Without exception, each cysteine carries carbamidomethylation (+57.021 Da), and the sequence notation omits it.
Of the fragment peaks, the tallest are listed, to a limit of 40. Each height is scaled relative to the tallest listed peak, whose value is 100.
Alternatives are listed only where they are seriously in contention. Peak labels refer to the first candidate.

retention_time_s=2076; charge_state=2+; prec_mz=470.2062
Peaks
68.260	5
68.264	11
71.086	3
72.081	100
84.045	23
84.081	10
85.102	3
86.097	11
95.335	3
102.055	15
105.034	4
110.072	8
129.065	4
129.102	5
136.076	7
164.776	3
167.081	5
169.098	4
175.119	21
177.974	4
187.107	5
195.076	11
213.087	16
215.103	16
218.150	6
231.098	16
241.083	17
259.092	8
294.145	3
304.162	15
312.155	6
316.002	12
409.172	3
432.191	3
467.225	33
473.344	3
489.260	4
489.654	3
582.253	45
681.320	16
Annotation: y1+ at 175.119 | y2+ at 304.162 | y3+ at 467.225 | y4+ at 582.253 | y5+ at 681.320 | b2+ at 259.092 | b2-H2O+ at 241.083 | a1+ at 102.055 | a2+ at 231.098 | internal-VD-CO at 187.107 | internal-VD at 215.103 | imm V at 72.081 | imm E-H2O at 84.045 | imm Y at 136.076
Candidates:
  EEVDYER: 98%
Mods: none
Formula: C39H58N10O17
Explained intensity: 69%
Bonds covered: 5 of 6
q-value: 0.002
Protein: Mitochondrial glycoprotein (CHLRE_10g447100v5, A0A2K3DAY3)
Protein positions: 80-86
Neutral mass: 938.398 Da

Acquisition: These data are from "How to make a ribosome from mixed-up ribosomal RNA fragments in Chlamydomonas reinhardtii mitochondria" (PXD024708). Species sampled: Chlamydomonas reinhardtii. Peptides were generated by digestion with trypsin. What were the spectra measured on? Q Exactive.